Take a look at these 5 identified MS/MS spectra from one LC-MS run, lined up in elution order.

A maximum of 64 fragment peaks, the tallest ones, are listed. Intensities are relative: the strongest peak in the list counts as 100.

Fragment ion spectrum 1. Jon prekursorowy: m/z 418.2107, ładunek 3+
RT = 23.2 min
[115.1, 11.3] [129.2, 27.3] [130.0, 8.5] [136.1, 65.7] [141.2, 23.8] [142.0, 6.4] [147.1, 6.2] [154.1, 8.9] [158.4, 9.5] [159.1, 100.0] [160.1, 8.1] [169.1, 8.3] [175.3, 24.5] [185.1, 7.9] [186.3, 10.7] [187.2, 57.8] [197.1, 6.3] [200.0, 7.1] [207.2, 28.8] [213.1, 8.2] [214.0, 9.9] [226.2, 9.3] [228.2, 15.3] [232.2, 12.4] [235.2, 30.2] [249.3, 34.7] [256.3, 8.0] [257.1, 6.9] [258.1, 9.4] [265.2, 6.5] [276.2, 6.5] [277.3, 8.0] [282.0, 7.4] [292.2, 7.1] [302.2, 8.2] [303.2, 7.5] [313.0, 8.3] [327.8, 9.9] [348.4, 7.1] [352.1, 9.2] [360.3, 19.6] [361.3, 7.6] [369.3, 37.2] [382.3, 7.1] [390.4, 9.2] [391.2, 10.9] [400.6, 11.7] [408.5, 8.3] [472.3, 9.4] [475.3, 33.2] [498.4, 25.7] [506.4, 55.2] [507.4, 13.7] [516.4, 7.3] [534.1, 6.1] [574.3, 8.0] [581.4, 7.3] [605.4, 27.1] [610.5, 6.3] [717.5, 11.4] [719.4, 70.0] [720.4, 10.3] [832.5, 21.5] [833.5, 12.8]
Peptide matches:
  DAAYINVHHGR | 99%
Fragment annotation:
[115.1, 11.3] [?] [129.2, 27.3] [?] [130.0, 8.5] [?] [136.1, 65.7] [immonium Y] [141.2, 23.8] [?] [142.0, 6.4] [?] [147.1, 6.2] [?] [154.1, 8.9] [?] [158.4, 9.5] [?] [159.1, 100.0] [a2] [160.1, 8.1] [?] [169.1, 8.3] [?] [175.3, 24.5] [y1] [185.1, 7.9] [y3^2+] [186.3, 10.7] [?] [187.2, 57.8] [b2] [197.1, 6.3] [?] [200.0, 7.1] [?] [207.2, 28.8] [?] [213.1, 8.2] [?] [214.0, 9.9] [?] [226.2, 9.3] [?] [228.2, 15.3] [?] [232.2, 12.4] [y2] [235.2, 30.2] [?] [249.3, 34.7] [?] [256.3, 8.0] [?] [257.1, 6.9] [?] [258.1, 9.4] [?] [265.2, 6.5] [?] [276.2, 6.5] [?] [277.3, 8.0] [?] [282.0, 7.4] [?] [292.2, 7.1] [?] [302.2, 8.2] [?] [303.2, 7.5] [?] [313.0, 8.3] [?] [327.8, 9.9] [?] [348.4, 7.1] [?] [352.1, 9.2] [?] [360.3, 19.6] [y6^2+ or b10^3+] [361.3, 7.6] [?] [369.3, 37.2] [y3] [382.3, 7.1] [?] [390.4, 9.2] [?] [391.2, 10.9] [?] [400.6, 11.7] [?] [408.5, 8.3] [?] [472.3, 9.4] [?] [475.3, 33.2] [?] [498.4, 25.7] [y8^2+] [506.4, 55.2] [y4] [507.4, 13.7] [y4 isotope] [516.4, 7.3] [?] [534.1, 6.1] [?] [574.3, 8.0] [?] [581.4, 7.3] [?] [605.4, 27.1] [y5] [610.5, 6.3] [?] [717.5, 11.4] [?] [719.4, 70.0] [y6] [720.4, 10.3] [y6 isotope] [832.5, 21.5] [y7] [833.5, 12.8] [y7 isotope]

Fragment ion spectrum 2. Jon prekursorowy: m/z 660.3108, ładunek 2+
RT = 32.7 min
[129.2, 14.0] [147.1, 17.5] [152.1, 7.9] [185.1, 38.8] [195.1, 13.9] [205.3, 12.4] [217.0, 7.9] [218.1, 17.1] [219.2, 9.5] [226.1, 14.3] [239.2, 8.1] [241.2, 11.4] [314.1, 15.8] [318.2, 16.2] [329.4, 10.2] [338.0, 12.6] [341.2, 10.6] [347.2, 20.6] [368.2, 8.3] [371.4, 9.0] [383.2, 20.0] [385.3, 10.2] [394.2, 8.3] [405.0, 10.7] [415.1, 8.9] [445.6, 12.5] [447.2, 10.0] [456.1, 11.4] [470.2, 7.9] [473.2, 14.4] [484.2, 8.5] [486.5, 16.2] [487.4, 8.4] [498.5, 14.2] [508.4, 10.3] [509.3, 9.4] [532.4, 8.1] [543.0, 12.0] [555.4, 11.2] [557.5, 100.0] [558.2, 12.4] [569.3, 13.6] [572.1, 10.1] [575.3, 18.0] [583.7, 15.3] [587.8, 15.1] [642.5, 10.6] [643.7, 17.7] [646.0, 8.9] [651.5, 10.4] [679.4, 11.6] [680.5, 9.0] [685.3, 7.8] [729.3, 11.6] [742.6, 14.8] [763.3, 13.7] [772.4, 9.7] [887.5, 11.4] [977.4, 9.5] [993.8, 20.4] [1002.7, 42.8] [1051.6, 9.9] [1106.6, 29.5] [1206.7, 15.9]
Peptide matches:
  LGM[Oxidation]DDSQPIEAK | 99%
Fragment annotation:
[129.2, 14.0] [y1-H2O] [147.1, 17.5] [y1] [152.1, 7.9] [?] [185.1, 38.8] [?] [195.1, 13.9] [?] [205.3, 12.4] [?] [217.0, 7.9] [?] [218.1, 17.1] [y2] [219.2, 9.5] [?] [226.1, 14.3] [?] [239.2, 8.1] [?] [241.2, 11.4] [?] [314.1, 15.8] [?] [318.2, 16.2] [b3] [329.4, 10.2] [?] [338.0, 12.6] [?] [341.2, 10.6] [?] [347.2, 20.6] [y3] [368.2, 8.3] [?] [371.4, 9.0] [?] [383.2, 20.0] [?] [385.3, 10.2] [?] [394.2, 8.3] [?] [405.0, 10.7] [?] [415.1, 8.9] [b4-H2O] [445.6, 12.5] [?] [447.2, 10.0] [?] [456.1, 11.4] [?] [470.2, 7.9] [?] [473.2, 14.4] [?] [484.2, 8.5] [?] [486.5, 16.2] [?] [487.4, 8.4] [?] [498.5, 14.2] [?] [508.4, 10.3] [?] [509.3, 9.4] [?] [532.4, 8.1] [?] [543.0, 12.0] [?] [555.4, 11.2] [?] [557.5, 100.0] [y5] [558.2, 12.4] [?] [569.3, 13.6] [?] [572.1, 10.1] [?] [575.3, 18.0] [y10^2+] [583.7, 15.3] [?] [587.8, 15.1] [?] [642.5, 10.6] [?] [643.7, 17.7] [?] [646.0, 8.9] [?] [651.5, 10.4] [precursor-H2O^2+] [679.4, 11.6] [?] [680.5, 9.0] [?] [685.3, 7.8] [y6] [729.3, 11.6] [?] [742.6, 14.8] [?] [763.3, 13.7] [b7] [772.4, 9.7] [y7] [887.5, 11.4] [y8] [977.4, 9.5] [?] [993.8, 20.4] [?] [1002.7, 42.8] [y9] [1051.6, 9.9] [?] [1106.6, 29.5] [?] [1206.7, 15.9] [y11]

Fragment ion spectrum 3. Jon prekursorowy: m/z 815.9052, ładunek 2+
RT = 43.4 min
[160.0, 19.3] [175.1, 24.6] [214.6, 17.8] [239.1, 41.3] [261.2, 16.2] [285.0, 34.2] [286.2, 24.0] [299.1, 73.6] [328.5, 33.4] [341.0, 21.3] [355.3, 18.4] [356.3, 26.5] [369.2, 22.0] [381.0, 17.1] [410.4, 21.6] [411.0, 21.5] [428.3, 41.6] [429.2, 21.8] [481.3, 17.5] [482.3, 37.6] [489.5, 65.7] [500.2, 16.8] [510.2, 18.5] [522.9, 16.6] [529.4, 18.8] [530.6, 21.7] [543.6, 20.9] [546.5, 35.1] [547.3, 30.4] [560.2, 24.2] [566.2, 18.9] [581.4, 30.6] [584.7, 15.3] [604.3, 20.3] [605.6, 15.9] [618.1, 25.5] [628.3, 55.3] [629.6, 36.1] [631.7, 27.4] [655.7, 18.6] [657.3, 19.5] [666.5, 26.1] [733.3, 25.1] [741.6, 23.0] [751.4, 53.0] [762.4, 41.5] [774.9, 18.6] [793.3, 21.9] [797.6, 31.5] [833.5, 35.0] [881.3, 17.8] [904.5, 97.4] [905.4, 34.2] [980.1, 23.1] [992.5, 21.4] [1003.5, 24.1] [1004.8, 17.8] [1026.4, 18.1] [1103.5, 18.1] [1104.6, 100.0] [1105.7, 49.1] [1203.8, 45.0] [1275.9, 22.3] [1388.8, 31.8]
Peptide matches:
  EVAQVTVAASEDGGAAR | 99%
Fragment annotation:
[160.0, 19.3] [?] [175.1, 24.6] [y1] [214.6, 17.8] [?] [239.1, 41.3] [?] [261.2, 16.2] [?] [285.0, 34.2] [?] [286.2, 24.0] [?] [299.1, 73.6] [?] [328.5, 33.4] [?] [341.0, 21.3] [?] [355.3, 18.4] [?] [356.3, 26.5] [y4-H2O] [369.2, 22.0] [?] [381.0, 17.1] [?] [410.4, 21.6] [b4-H2O] [411.0, 21.5] [?] [428.3, 41.6] [b4] [429.2, 21.8] [?] [481.3, 17.5] [?] [482.3, 37.6] [?] [489.5, 65.7] [?] [500.2, 16.8] [?] [510.2, 18.5] [?] [522.9, 16.6] [?] [529.4, 18.8] [y6-NH3] [530.6, 21.7] [?] [543.6, 20.9] [?] [546.5, 35.1] [y6] [547.3, 30.4] [?] [560.2, 24.2] [?] [566.2, 18.9] [?] [581.4, 30.6] [?] [584.7, 15.3] [?] [604.3, 20.3] [?] [605.6, 15.9] [?] [618.1, 25.5] [?] [628.3, 55.3] [b6] [629.6, 36.1] [?] [631.7, 27.4] [?] [655.7, 18.6] [?] [657.3, 19.5] [?] [666.5, 26.1] [y14^2+] [733.3, 25.1] [?] [741.6, 23.0] [?] [751.4, 53.0] [y16^2+] [762.4, 41.5] [y8] [774.9, 18.6] [?] [793.3, 21.9] [?] [797.6, 31.5] [?] [833.5, 35.0] [y9] [881.3, 17.8] [?] [904.5, 97.4] [y10] [905.4, 34.2] [y10 isotope] [980.1, 23.1] [?] [992.5, 21.4] [?] [1003.5, 24.1] [y11] [1004.8, 17.8] [?] [1026.4, 18.1] [?] [1103.5, 18.1] [?] [1104.6, 100.0] [y12] [1105.7, 49.1] [y12 isotope] [1203.8, 45.0] [y13] [1275.9, 22.3] [?] [1388.8, 31.8] [?]

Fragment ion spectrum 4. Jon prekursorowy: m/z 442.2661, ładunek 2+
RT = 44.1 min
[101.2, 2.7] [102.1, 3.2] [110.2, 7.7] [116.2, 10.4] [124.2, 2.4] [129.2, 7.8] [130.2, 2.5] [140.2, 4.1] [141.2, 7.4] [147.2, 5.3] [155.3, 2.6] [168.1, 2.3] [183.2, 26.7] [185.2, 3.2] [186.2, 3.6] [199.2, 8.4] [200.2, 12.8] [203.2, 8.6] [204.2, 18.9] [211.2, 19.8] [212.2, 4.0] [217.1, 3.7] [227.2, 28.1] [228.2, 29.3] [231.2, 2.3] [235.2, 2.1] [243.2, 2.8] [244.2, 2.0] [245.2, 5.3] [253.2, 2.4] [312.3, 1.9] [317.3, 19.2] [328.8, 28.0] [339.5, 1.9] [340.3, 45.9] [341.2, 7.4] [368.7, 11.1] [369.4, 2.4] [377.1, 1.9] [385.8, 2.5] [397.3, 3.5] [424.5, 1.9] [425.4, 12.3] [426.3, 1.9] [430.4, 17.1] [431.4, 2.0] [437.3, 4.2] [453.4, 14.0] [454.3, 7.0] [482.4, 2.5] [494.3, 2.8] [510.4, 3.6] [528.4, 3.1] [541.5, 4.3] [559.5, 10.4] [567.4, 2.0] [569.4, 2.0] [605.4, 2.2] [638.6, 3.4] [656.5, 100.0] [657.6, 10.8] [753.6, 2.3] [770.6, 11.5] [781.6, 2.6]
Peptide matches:
  INPELIGK | 99%
Fragment annotation:
[101.2, 2.7] [?] [102.1, 3.2] [?] [110.2, 7.7] [?] [116.2, 10.4] [?] [124.2, 2.4] [?] [129.2, 7.8] [y1-H2O] [130.2, 2.5] [?] [140.2, 4.1] [?] [141.2, 7.4] [?] [147.2, 5.3] [y1] [155.3, 2.6] [?] [168.1, 2.3] [?] [183.2, 26.7] [?] [185.2, 3.2] [?] [186.2, 3.6] [y2-H2O] [199.2, 8.4] [?] [200.2, 12.8] [a2] [203.2, 8.6] [?] [204.2, 18.9] [y2] [211.2, 19.8] [b2-NH3] [212.2, 4.0] [?] [217.1, 3.7] [?] [227.2, 28.1] [?] [228.2, 29.3] [b2] [231.2, 2.3] [?] [235.2, 2.1] [?] [243.2, 2.8] [?] [244.2, 2.0] [?] [245.2, 5.3] [?] [253.2, 2.4] [?] [312.3, 1.9] [?] [317.3, 19.2] [y3] [328.8, 28.0] [y6^2+] [339.5, 1.9] [?] [340.3, 45.9] [?] [341.2, 7.4] [?] [368.7, 11.1] [?] [369.4, 2.4] [?] [377.1, 1.9] [?] [385.8, 2.5] [?] [397.3, 3.5] [?] [424.5, 1.9] [?] [425.4, 12.3] [?] [426.3, 1.9] [?] [430.4, 17.1] [y4] [431.4, 2.0] [y4 isotope] [437.3, 4.2] [b4-NH3] [453.4, 14.0] [?] [454.3, 7.0] [?] [482.4, 2.5] [?] [494.3, 2.8] [?] [510.4, 3.6] [?] [528.4, 3.1] [?] [541.5, 4.3] [y5-H2O] [559.5, 10.4] [y5] [567.4, 2.0] [b5] [569.4, 2.0] [?] [605.4, 2.2] [?] [638.6, 3.4] [y6-H2O] [656.5, 100.0] [y6] [657.6, 10.8] [y6 isotope] [753.6, 2.3] [y7-NH3] [770.6, 11.5] [y7] [781.6, 2.6] [?]

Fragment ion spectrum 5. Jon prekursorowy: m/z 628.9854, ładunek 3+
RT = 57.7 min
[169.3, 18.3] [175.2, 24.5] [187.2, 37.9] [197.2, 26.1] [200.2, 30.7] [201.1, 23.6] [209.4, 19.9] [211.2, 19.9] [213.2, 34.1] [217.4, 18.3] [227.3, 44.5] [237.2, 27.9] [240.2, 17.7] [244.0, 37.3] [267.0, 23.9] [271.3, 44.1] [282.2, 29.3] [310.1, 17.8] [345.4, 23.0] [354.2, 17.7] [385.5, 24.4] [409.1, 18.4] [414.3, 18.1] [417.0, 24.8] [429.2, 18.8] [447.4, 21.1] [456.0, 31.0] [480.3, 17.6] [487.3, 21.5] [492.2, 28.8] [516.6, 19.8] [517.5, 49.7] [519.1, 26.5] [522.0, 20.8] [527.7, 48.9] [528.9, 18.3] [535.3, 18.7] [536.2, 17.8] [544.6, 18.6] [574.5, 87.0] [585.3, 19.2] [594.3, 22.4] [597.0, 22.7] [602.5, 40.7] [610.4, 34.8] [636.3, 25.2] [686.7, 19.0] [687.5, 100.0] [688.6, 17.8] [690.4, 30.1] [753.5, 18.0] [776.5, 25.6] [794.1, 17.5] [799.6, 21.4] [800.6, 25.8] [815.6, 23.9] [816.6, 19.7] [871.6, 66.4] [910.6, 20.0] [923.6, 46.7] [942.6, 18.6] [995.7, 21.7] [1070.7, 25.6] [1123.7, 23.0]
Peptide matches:
  KQGEIDEAAQQLGENVR | 99%
Fragment annotation:
[169.3, 18.3] [?] [175.2, 24.5] [y1] [187.2, 37.9] [?] [197.2, 26.1] [?] [200.2, 30.7] [?] [201.1, 23.6] [?] [209.4, 19.9] [?] [211.2, 19.9] [?] [213.2, 34.1] [?] [217.4, 18.3] [?] [227.3, 44.5] [?] [237.2, 27.9] [?] [240.2, 17.7] [?] [244.0, 37.3] [?] [267.0, 23.9] [?] [271.3, 44.1] [?] [282.2, 29.3] [?] [310.1, 17.8] [?] [345.4, 23.0] [?] [354.2, 17.7] [?] [385.5, 24.4] [?] [409.1, 18.4] [?] [414.3, 18.1] [?] [417.0, 24.8] [?] [429.2, 18.8] [?] [447.4, 21.1] [?] [456.0, 31.0] [?] [480.3, 17.6] [?] [487.3, 21.5] [?] [492.2, 28.8] [?] [516.6, 19.8] [?] [517.5, 49.7] [y4] [519.1, 26.5] [?] [522.0, 20.8] [?] [527.7, 48.9] [?] [528.9, 18.3] [?] [535.3, 18.7] [?] [536.2, 17.8] [?] [544.6, 18.6] [?] [574.5, 87.0] [y5] [585.3, 19.2] [?] [594.3, 22.4] [?] [597.0, 22.7] [?] [602.5, 40.7] [?] [610.4, 34.8] [?] [636.3, 25.2] [?] [686.7, 19.0] [?] [687.5, 100.0] [y6] [688.6, 17.8] [y6 isotope] [690.4, 30.1] [?] [753.5, 18.0] [?] [776.5, 25.6] [?] [794.1, 17.5] [?] [799.6, 21.4] [?] [800.6, 25.8] [b7] [815.6, 23.9] [y7] [816.6, 19.7] [?] [871.6, 66.4] [b8] [910.6, 20.0] [?] [923.6, 46.7] [?] [942.6, 18.6] [b9] [995.7, 21.7] [?] [1070.7, 25.6] [b10] [1123.7, 23.0] [?]

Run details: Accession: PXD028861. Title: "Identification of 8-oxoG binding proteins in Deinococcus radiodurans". The biological material was derived from Deinococcus radiodurans R1 = ATCC 13939 = DSM 20539. The sample: strain: R1 (ATCC 13939); material: whole-cell lysate; genotype: wild type; treatment: 8-oxoG-modified RNA bait; medium: TGY; time: harvested at OD600 0.8; extract: RNA affinity pull-down eluate. Proteins were subjected to digestion with trypsin. Dissociation method: HCD. Fragments were measured at unit resolution, so match them within 0.5 m/z.